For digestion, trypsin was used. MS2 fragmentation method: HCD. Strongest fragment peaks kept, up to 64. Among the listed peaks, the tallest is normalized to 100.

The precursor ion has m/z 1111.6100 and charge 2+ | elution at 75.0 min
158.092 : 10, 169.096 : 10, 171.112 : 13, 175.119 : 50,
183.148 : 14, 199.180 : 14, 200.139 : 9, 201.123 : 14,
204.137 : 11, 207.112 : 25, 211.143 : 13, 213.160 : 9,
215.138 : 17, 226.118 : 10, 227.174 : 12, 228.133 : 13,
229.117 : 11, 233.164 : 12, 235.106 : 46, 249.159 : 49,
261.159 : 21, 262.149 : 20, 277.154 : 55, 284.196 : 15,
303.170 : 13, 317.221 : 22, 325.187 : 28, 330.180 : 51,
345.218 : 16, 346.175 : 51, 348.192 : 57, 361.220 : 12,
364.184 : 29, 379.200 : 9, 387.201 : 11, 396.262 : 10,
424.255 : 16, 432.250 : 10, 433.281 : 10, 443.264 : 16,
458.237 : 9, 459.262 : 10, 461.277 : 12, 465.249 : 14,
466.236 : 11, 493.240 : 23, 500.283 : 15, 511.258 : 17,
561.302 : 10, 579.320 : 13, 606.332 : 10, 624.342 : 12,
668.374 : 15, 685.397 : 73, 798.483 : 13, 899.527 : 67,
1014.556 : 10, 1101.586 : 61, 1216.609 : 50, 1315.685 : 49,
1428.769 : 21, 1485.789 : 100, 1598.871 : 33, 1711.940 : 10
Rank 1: YLSFLIGLVDSDTLPLNVSR
Confidence: confident, 99%
Chemical formula: C102H164N24O31
Monoisotopic mass: 2221.1994 Da
Precursor mass error: +2.7 ppm
Precursor neutral mass: 2221.205 Da
Order not fixed by the main ion series: Y1-L2, P15-N17
Ions assigned: 158.092: y(1)-NH3, 171.112: IG internal, 175.119: y(1), 183.148: LP-CO internal, 199.180: LI-CO internal, 200.139: LN-CO internal, 201.123: LS internal, 207.112: SF-CO internal, 211.143: LP internal, 213.160: LV internal, 215.138: TL internal, 227.174: LI internal, 228.133: LN internal, 233.164: FL-CO internal, 235.106: SF internal, 249.159: a(2), 261.159: FL internal, 262.149: y(2), 277.154: b(2), 284.196: LIG internal, 325.187: PLN internal, 330.180: LSF-H2O internal, 346.175: b(3)-H2O, 348.192: LSF internal, 361.220: y(3), 364.184: b(3), 424.255: PLNV internal, 458.237: y(4)-NH3, 461.277: LSFL internal, 493.240: b(4)-H2O, 511.258: b(4), 606.332: b(5)-H2O, 624.342: b(5), 668.374: y(6)-NH3, 685.397: y(6), 798.483: y(7), 899.527: y(8), 1014.556: y(9), 1101.586: y(10), 1216.609: y(11), 1315.685: y(12), 1428.769: y(13), 1485.789: y(14), 1598.871: y(15), 1711.940: y(16)